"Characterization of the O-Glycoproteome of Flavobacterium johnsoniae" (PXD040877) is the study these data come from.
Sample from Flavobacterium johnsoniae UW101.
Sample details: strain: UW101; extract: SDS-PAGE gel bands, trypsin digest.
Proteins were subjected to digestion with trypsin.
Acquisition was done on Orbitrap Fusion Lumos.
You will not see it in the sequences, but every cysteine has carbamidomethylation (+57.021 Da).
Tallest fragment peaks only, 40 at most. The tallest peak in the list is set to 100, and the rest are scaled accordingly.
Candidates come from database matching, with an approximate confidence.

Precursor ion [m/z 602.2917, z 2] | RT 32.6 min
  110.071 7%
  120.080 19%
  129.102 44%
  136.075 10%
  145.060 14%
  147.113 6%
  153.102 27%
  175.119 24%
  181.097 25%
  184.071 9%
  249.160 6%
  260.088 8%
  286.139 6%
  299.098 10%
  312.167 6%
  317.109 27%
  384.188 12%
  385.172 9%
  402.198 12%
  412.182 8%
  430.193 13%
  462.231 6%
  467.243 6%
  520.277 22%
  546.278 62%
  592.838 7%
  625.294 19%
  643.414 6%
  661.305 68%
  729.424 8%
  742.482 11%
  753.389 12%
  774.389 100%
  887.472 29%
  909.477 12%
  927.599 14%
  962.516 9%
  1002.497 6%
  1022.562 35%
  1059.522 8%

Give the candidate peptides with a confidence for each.
1) GSGDIIDGWQR: very strong

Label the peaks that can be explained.
175.119 is y1, 546.278 is y4, 661.305 is y5, 774.389 is y6, 887.472 is y7, 1002.497 is y8, 1059.522 is y9, 145.060 is b2, 317.109 is b4, 430.193 is b5, 184.071 is b3-18, 299.098 is b4-18, 412.182 is b5-18, 402.198 is a5, 260.088 is SGD internal, 286.139 is GDI internal